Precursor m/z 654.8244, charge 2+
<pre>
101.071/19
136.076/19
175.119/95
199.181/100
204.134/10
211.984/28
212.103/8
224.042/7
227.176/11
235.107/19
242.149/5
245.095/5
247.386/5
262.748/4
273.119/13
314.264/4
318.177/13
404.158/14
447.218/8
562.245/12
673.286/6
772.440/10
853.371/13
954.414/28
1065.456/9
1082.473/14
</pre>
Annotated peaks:
204.134 y2 +GK
318.177 y3 +N
447.218 y4 +E
562.245 y5 +D
853.371 y7 +YQ
954.414 y8 +T
1082.473 y9 +Q
227.176 b2 +II
1065.456 y9-NH3
199.181 a2
242.149 int(IQ)
101.071 immonium Q
136.076 immonium Y
Best hit: IIQTYQDENGK (very high, 99%)
Modified residues: none; Molecular formula: C56H89N15O21; Monoisotopic mass: 1307.6357 Da; Mass error: -1.1 ppm; Matched intensity: 54%; Cleavages seen: 7 of 10; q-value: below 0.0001; From protein: Glutamine--fructose-6-phosphate aminotransferase [isomerizing] (glmS, P0CI73); Measured neutral mass: 1307.634 Da

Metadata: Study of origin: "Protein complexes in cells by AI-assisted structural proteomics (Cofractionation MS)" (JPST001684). This sample is of Bacillus subtilis subsp. subtilis str. 168 origin. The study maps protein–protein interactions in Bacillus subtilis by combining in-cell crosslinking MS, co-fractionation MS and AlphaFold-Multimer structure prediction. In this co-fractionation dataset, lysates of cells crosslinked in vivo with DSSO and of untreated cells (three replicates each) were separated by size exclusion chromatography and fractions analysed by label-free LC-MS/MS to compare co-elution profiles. The sample: strain: 168. Digestion enzyme: trypsin. MS instrument: Q Exactive.